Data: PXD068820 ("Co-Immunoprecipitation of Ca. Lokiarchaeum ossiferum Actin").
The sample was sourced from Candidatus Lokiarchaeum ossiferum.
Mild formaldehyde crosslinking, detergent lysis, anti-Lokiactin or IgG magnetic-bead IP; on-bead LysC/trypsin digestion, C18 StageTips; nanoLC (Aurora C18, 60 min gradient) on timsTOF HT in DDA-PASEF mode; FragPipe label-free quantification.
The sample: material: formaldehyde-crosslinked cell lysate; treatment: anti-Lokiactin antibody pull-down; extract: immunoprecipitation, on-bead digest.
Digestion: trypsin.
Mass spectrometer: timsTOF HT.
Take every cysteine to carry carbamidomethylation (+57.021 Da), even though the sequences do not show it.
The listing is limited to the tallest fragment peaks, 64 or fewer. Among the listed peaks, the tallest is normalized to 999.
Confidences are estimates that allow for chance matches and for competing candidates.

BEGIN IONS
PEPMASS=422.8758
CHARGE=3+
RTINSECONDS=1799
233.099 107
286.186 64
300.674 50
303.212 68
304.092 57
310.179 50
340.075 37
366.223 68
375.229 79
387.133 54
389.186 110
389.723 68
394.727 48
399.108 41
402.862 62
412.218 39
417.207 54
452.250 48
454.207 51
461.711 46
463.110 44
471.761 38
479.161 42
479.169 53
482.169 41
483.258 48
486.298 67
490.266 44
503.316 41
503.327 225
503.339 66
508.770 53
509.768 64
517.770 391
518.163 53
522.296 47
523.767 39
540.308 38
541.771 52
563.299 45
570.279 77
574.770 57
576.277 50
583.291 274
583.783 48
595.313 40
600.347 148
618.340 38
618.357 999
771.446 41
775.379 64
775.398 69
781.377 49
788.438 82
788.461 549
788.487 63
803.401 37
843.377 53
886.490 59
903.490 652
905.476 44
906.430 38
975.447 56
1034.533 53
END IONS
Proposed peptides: {"TMMDGIDTVRK": "99%"}
PTMs: none
Elemental formula: C51H91N15O18S2
Bond coverage: 8 of 10
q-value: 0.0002
From protein: Peptidase C-terminal archaeal/bacterial domain-containing protein (NEF87_003669, A0ABY6HY70)
Residues: 447-457
Neutral mass: 1265.606 Da
Order taken from the database: T8-V9, R10-K11
Assigned peaks:
b2: 233.099
y2-NH3: 286.186
y5-H2O^2: 300.674
y2: 303.212
y6^2: 366.223
prec-NH3^3: 417.207
y8^2: 452.250
b4: 479.161
y4-NH3: 486.298
y4: 503.327
y9-H2O^2: 508.770
y9^2: 517.770
b5-H2O: 518.163
y10-NH3^2: 574.770
y10^2: 583.291
y5-H2O: 600.347
y5: 618.357
y7-NH3: 771.446
y7: 788.461
y8: 903.490
y9: 1034.533